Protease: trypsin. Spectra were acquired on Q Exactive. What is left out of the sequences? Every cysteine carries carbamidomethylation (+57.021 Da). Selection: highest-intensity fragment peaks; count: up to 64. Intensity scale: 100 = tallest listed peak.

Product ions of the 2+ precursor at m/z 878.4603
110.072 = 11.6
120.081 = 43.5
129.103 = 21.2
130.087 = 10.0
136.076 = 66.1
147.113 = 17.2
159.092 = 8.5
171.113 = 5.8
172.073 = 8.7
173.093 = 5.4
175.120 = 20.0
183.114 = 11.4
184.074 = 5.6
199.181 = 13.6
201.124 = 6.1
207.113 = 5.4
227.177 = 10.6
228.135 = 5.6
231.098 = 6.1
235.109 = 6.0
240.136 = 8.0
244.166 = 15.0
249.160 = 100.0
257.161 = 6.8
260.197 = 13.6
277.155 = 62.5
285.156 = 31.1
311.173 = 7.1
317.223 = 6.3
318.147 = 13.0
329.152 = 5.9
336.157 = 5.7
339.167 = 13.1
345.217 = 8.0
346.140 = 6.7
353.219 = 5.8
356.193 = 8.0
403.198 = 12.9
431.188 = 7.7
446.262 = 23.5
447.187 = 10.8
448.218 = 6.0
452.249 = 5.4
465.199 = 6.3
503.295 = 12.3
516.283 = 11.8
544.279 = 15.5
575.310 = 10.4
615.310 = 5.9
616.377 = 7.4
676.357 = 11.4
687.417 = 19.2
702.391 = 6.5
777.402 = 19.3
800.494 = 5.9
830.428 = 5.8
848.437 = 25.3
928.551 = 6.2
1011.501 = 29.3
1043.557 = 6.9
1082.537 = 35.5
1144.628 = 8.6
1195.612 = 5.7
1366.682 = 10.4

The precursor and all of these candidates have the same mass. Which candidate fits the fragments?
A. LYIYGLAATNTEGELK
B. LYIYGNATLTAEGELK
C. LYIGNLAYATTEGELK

Best fit: C

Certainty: high
Labelled peaks:
mz,ion
147.113,y1
260.197,y2
446.262,y4
575.310,y5
676.357,y6
777.402,y7
848.437,y8
1011.501,y9
1082.537,y10
1195.612,y11
1366.682,y13
277.155,b2
129.103,y1-18
130.087,y1-17
830.428,y8-18
544.279,b5-17
249.160,a2
171.113,IG internal
172.073,GN internal
173.093,AT internal
207.113,AY-28 internal
228.135,NL internal
231.098,TE internal
235.109,AY internal
285.156,IGN internal
318.147,YAT-18 internal
336.157,YAT internal
356.193,GNLA internal
448.218,YIGN internal
136.076,Imm-Y